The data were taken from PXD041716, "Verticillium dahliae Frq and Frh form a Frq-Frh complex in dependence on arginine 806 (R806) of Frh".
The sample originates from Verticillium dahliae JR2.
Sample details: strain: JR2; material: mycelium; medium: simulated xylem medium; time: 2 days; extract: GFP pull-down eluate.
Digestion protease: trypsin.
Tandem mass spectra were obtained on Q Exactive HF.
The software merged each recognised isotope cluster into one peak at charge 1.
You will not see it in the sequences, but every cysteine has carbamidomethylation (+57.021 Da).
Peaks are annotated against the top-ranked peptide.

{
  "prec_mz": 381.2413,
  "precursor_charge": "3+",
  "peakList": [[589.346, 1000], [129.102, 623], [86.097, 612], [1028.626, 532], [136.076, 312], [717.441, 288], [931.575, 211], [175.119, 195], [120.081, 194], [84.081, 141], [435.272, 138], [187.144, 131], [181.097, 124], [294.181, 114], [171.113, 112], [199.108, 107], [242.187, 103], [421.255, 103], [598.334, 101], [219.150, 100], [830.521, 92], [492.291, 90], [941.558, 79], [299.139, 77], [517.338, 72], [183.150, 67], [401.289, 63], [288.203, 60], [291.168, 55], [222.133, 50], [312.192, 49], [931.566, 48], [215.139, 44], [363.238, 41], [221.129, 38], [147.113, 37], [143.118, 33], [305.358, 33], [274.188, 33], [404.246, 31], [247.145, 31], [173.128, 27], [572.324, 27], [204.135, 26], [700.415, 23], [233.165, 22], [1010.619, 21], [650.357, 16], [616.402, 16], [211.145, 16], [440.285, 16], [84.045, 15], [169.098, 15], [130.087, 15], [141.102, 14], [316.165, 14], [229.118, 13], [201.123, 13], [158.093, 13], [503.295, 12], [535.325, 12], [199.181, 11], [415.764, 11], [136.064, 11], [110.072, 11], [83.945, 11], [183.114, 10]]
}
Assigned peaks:
y1	175.119
y2	274.188
y3	421.255
y4	492.291
y5	589.346
y6	717.441
y7	830.521
y7^2	415.764
y8	931.575
y9	1028.626
b2	211.145
b3	312.192
y1-NH3	158.093
y5-NH3	572.324
y6-NH3	700.415
y9-H2O	1010.619
b3-H2O	294.181
a2	183.150
PA-CO internal	141.102
PA internal	169.098
PT-CO internal	171.113
PT-H2O internal	181.097
TL-CO internal	187.144
PT internal	199.108
TL internal	215.139
FV-CO internal	219.150
LK internal	242.187
FV internal	247.145
PAF internal	316.165
PTLK internal	440.285
Imm-K-NH3	84.081
Imm-L/I	86.097
Imm-F	120.081
Plausible peptides: {"LPTLKPAFVR": "99%"}
Modified residues: none
Error: +0.1 ppm
Share of listed intensity explained: 69%
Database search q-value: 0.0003